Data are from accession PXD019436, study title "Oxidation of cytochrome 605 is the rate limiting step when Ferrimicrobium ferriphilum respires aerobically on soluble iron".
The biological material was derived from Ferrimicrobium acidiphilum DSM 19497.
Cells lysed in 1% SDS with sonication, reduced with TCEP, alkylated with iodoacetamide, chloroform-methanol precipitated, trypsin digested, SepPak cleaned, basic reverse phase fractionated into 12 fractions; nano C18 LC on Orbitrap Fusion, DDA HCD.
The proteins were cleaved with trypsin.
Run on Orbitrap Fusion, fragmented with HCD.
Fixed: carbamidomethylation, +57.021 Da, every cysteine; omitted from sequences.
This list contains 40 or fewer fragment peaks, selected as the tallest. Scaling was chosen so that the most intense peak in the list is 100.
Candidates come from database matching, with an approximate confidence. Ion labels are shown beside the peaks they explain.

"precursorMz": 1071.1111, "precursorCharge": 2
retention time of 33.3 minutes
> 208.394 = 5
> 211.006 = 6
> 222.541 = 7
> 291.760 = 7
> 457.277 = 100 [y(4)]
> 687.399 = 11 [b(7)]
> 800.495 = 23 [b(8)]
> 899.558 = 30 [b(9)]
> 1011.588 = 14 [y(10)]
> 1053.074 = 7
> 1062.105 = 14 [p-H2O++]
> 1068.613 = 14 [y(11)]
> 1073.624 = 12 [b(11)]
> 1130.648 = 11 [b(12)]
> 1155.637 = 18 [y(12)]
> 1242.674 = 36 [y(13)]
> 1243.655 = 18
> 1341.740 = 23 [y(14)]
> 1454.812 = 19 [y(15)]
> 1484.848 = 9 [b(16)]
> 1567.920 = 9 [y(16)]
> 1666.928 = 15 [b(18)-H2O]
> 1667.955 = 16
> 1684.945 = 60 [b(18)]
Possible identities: {"KGSTVTLLVSSGPASVTVPNVK": "90%"}
Modified residues: none; Elemental formula: C94H165N25O31; Theoretical neutral mass: 2140.2103 Da; Intensity explained: 86%; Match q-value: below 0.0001; From protein: non-specific serine/threonine protein kinase (pknB1, A0A0D8FTE6); Residues: 424-445; Taxon: Ferrimicrobium acidiphilum; Observed mass: 2140.208 Da; Order taken from the database: K1-T6, P13-V16, T17-V18, P19-K22